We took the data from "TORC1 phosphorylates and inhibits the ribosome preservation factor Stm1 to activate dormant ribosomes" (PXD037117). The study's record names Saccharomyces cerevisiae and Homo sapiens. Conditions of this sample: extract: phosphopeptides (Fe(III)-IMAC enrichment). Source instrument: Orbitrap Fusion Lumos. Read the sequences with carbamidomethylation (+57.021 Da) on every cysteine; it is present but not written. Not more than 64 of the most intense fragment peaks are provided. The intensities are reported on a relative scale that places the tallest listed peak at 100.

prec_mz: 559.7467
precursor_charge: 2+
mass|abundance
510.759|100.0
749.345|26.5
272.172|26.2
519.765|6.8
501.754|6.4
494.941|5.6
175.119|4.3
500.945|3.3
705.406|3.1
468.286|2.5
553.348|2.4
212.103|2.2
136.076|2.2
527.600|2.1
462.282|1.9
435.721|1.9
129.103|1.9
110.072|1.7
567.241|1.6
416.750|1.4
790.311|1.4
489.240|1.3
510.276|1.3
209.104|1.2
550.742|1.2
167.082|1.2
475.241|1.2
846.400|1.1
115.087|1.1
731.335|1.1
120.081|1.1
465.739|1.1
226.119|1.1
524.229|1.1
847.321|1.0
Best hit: none found